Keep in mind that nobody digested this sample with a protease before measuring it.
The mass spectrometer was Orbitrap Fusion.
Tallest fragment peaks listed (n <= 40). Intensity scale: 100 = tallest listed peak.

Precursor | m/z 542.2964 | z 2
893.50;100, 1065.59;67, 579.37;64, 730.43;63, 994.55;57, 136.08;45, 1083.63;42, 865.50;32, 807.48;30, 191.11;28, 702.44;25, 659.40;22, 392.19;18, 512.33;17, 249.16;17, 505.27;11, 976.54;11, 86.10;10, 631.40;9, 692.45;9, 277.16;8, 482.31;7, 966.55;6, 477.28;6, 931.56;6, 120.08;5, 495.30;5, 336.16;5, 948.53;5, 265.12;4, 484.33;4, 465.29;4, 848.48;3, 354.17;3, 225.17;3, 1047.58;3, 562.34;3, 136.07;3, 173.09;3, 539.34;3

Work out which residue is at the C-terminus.
Residue: alanine (A).

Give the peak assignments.
imm L/I (86.10), imm F (120.08), imm Y (136.08), y2-H2O (173.09), y2 (191.11), internal YT (265.12), y3-H2O (336.16), y3 (354.17), a4 (484.33), b4-NH3 (495.30), b4 (512.33), a5 (631.40), b5 (659.40), a6 (702.44), b6 (730.43), a7 (865.50), b7 (893.50), a8 (966.55), b8-H2O (976.54), b8 (994.55)

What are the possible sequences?
RLIEFAYTA [almost certain]
Likely co-fragmented peptide: YIDLPPPRL (2+, m/z 542.31): b2 (277.16), b3 (392.19), y4 (482.31), b4 (505.27), y5 (579.37), y6 (692.45), y7 (807.48)